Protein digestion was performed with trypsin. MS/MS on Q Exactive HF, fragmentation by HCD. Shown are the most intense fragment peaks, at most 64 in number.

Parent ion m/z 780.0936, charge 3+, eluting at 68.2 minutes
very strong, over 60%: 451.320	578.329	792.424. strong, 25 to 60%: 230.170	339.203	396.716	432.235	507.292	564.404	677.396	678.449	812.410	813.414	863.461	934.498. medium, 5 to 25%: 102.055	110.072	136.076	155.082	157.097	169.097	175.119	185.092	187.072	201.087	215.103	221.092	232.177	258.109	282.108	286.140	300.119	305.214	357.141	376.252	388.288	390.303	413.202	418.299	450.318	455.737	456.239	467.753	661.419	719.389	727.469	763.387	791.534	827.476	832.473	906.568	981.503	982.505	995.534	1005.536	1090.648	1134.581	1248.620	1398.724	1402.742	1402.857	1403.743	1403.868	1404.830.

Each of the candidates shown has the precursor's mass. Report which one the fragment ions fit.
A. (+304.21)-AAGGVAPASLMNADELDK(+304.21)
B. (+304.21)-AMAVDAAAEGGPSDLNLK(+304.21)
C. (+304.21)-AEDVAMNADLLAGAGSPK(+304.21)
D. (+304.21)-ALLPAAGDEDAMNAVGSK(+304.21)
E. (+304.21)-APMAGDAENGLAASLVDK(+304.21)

The answer is (+304.21)-AMAVDAAAEGGPSDLNLK(+304.21), option B. Count the b and y ions that match: 2 for A, 15 for B, 3 for C, 2 for D and 2 for E.

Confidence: 99%
Ions assigned: 102.055 is imm E, 155.082 is GP internal, 157.097 is PS-CO internal, 185.092 is PS internal, 187.072 is DA internal, 201.087 is AE internal, 215.103 is VD internal, 258.109 is DAA internal, 282.108 is PSD-H2O internal, 286.140 is AVD internal, 300.119 is PSD internal, 305.214 is tag ion, 357.141 is GPSD internal, 376.252 is b1, 413.202 is PSDL internal, 451.320 is y1, 507.292 is b2, 564.404 is y2, 578.329 is b3, 661.419 is y3-NH3, 677.396 is b4, 678.449 is y3, 791.534 is y4, 792.424 is b5, 863.461 is b6, 934.498 is b7, 1005.536 is b8, 1090.648 is y7, 1134.581 is b9, 1248.620 is b11